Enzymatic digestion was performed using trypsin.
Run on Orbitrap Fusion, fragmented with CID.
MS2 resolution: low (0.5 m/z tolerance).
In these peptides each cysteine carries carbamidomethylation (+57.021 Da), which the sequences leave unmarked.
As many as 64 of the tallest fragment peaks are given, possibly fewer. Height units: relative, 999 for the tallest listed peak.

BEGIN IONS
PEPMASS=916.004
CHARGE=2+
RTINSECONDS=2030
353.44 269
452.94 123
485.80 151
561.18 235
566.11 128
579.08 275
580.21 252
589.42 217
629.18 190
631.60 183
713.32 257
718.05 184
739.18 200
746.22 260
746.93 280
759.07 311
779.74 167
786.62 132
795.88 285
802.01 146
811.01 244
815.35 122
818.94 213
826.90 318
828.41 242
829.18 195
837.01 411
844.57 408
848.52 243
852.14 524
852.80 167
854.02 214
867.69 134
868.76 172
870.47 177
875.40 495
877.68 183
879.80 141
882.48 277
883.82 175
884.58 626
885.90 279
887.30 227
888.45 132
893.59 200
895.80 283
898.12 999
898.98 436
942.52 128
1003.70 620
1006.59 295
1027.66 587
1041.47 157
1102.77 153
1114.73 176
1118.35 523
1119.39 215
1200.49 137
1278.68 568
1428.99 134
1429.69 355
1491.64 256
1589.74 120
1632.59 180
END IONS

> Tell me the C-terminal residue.
R, that is, arginine.

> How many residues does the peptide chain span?
The peptide is 16 residues long.

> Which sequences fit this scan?
1. KLVLVCDKASQADVER, probability 99%

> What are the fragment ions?
- y5, 589.42
- b6, 713.32
- y13 2+, 746.22
- b7, 828.41
- y15 2+, 852.14
- y8, 875.40
- y9, 1003.70
- b9, 1027.66
- b10, 1114.73
- y10, 1118.35
- y10 iso1, 1119.39
- y11, 1278.68
- y14, 1589.74

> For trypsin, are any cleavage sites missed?
2; cleavage was missed after K1 and K8.

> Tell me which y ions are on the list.
y5, y8, y9, y10, y11, y13, y14 and y15.

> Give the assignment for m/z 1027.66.
m/z 1027.66 is labelled b9, which refers to the first 9 residues (KLVLVCDKA), charge 1+.